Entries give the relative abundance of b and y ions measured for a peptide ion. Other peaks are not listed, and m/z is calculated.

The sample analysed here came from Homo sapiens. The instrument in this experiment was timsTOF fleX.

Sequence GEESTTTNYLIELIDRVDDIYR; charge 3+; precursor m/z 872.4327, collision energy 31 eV
316.114,65 (b(3));
403.146,59 (b(4));
504.194,63 (b(5));
526.262,100 (y(8)++);
605.241,54 (b(6));
703.867,59 (y(11)++);
706.289,44 (b(7));
760.409,42 (y(12)++);
816.951,48 (y(13)++);
898.483,78 (y(14)++);
955.505,44 (y(15)++);
983.395,76 (b(9));
1006.028,51 (y(16)++);
1051.517,53 (y(8));
1056.552,76 (y(17)++);
1083.016,45 (b(19)++);
1096.479,37 (b(10));
1107.076,63 (y(18)++);
1150.592,49 (y(19)++);
1215.113,70 (y(20)++)

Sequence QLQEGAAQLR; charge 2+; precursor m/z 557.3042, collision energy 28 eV
288.203,52 (y(2));
370.208,42 (b(3));
416.262,41 (y(3));
487.299,63 (y(4));
499.251,66 (b(4));
558.336,48 (y(5));
615.357,51 (y(6));
698.347,30 (b(7));
744.400,100 (y(7));
826.405,75 (b(8))

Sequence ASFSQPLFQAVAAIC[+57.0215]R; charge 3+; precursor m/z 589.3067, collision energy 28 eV
393.177,36 (b(4));
448.234,13 (y(3));
518.274,64 (y(9)++);
519.271,92 (y(4));
521.235,35 (b(5));
590.308,91 (y(5));
618.288,55 (b(6));
623.342,51 (y(11)++);
689.376,100 (y(6));
731.372,15 (b(7));
760.413,38 (y(7));
878.441,30 (b(8));
888.472,29 (y(8));
1006.499,22 (b(9));
1035.540,19 (y(9));
1077.536,46 (b(10));
1176.605,34 (b(11));
1318.679,19 (b(13))

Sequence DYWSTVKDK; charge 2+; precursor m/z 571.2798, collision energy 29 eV
390.235,80 (y(3));
489.303,34 (y(4));
590.351,40 (y(5));
677.383,79 (y(6));
863.462,100 (y(7));
995.447,43 (b(8))

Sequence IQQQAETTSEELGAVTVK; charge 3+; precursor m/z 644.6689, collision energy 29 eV
370.208,88 (b(3));
446.297,62 (y(4));
498.267,41 (b(4));
516.782,100 (y(10)++);
517.334,52 (y(5));
574.356,99 (y(6));
687.440,10 (y(7));
698.347,82 (b(6));
816.483,88 (y(8));
1032.557,53 (y(10));
1245.559,75 (b(11))